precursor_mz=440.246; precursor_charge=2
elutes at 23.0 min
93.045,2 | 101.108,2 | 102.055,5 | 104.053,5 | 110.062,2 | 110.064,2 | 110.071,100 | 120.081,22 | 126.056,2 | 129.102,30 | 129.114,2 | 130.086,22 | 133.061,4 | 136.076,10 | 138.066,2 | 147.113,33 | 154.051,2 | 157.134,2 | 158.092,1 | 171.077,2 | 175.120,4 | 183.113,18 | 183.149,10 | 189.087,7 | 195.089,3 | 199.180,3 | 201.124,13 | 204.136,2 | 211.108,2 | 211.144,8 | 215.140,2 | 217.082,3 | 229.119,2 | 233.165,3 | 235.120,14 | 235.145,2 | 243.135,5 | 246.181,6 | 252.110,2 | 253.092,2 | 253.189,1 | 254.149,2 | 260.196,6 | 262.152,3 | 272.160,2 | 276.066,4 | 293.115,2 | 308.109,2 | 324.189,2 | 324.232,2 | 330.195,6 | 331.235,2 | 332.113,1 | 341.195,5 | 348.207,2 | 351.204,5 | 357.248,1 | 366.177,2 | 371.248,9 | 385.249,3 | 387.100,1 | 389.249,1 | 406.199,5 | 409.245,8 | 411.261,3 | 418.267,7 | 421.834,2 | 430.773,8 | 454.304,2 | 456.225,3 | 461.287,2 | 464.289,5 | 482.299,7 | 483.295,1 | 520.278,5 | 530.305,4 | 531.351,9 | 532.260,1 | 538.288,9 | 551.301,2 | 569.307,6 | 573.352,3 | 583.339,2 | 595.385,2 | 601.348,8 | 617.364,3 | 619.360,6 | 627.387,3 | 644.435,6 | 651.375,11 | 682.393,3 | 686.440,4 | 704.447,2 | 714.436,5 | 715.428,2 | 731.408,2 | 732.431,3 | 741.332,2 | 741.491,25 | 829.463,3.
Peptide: EVLEYVK
Reliability: 0.98
PTMs: none
Elemental formula: C41H66N8O13
Explained intensity: 27%
Backbone bonds with an ion: 5 of 6
Order not shown by the fragments: E1-V2
Assignments:
147.11  y1
129.10  y1-H2O
130.09  y1-NH3
201.12  a2
651.38  y5
136.08  imm. Y
538.29  y4
409.25  y3
246.18  y2
102.06  a1
520.28  y4-H2O
406.20  int. LEY
732.43  y6-H2O
229.12  b2
101.11  imm. K
324.19  b3-H2O
211.11  b2-H2O
Another precursor seems to contribute: HPIISALK, charge 2, m/z 439.78; its peaks: b2 235.12, y2 260.20, y3 331.24, y4 418.27, b4 461.29, y5 531.35, b6 619.36, y6 644.44, y7 741.49

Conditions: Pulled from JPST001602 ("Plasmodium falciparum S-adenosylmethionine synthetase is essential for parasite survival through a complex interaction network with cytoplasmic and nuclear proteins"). Digestion: trypsin. Dissociation method: HCD.